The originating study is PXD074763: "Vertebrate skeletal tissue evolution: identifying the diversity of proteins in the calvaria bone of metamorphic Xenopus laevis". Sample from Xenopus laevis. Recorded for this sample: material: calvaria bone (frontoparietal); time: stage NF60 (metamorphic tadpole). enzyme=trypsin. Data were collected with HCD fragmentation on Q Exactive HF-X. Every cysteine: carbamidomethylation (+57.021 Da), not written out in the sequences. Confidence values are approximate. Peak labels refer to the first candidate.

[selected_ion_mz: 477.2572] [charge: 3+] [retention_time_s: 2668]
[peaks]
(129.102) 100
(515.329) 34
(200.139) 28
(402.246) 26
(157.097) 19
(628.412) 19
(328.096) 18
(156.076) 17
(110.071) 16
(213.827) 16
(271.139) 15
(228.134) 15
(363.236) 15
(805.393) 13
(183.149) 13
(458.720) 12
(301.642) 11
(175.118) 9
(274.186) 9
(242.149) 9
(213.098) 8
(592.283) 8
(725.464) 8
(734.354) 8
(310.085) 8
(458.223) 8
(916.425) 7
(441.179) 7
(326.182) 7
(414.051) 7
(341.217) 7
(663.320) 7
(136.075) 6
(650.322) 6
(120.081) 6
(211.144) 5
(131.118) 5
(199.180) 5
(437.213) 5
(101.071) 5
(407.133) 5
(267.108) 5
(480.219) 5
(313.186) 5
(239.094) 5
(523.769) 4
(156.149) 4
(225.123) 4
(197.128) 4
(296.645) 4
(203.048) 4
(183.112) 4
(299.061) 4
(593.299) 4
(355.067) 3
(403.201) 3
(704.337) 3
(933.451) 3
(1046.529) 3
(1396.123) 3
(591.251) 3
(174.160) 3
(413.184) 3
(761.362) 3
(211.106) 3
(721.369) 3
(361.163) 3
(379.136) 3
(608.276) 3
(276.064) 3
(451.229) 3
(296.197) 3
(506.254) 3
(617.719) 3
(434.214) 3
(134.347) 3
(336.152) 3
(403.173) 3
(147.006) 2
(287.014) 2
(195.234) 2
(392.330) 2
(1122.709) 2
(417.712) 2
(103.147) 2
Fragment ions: 129.102 = a2, 157.097 = b2, 156.076 = y1, 110.071 = imm. H, 271.139 = b3, 805.393 = y8, 458.720 = y9-NH3^2, 213.098 = y2, 592.283 = y5, 734.354 = y7, 458.223 = y9-H2O^2, 916.425 = y9-NH3, 326.182 = y3, 341.217 = int NLL, 663.320 = y6, 437.213 = y4-H2O, 101.071 = imm. Q, 313.186 = int LQA, 523.769 = y10^2, 296.645 = y5^2, 403.201 = y8^2, 933.451 = y9, 1046.529 = y10, 451.229 = int AHEL
Best match: GVNLLQAAAHELGH 0.99
Chemical formula: C62H100N20O19
Intensity explained: 42%
Cleavages seen: 11 of 13
Protein match: Matrix metalloproteinase-18-like (LOC108699276, A0A1L8FB35)
Location: 262-275
Precursor neutral mass: 1428.750 Da
Stretches of unproven order: G1-V2, H10-E11